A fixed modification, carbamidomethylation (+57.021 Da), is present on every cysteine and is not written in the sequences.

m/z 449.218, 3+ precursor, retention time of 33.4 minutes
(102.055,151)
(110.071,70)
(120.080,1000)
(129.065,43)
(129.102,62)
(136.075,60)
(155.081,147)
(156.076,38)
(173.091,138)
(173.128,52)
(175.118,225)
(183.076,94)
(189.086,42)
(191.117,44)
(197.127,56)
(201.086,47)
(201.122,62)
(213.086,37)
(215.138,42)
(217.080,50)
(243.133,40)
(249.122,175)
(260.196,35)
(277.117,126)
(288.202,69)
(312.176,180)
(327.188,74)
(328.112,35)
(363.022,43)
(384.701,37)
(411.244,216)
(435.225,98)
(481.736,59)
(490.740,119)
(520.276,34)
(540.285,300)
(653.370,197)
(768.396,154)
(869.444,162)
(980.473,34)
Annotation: 102.06 a1, 110.07 immonium H, 120.08 immonium F, 173.09 a2, 175.12 y1, 183.08 b2-H2O, 189.09 int. TD-CO, 201.09 b2, 215.14 int. LE-CO, 217.08 int. TD, 243.13 int. LE, 249.12 int. FE-CO, 277.12 int. FE, 312.18 y2, 327.19 y5²⁺, 384.70 y6²⁺, 411.24 y3, 435.23 y7²⁺, 490.74 y8-H2O²⁺, 540.29 y4, 653.37 y5, 768.40 y6, 869.44 y7, 980.47 y8-H2O
Best match: EAFETDLEVHR (0.99)
PTMs: none
Intensity explained: 81%
Bond coverage: 8 of 10
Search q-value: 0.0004
Protein match: Spectrin alpha chain, non-erythrocytic 1-like (LOC116308157, A0A6P8J9G7)
Position in protein: 1859-1869
Neutral mass: 1344.632 Da
Peptide ends: one end was not made by the enzyme
Order not shown by the fragments: E1-A2, F3-E4

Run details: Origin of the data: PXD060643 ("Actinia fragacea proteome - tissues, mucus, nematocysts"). Species: Actinia fragacea. Recorded for this sample: extract: SDT buffer protein extract, trypsin digest. Proteins were cut into peptides with trypsin. Source instrument: Q Exactive HF.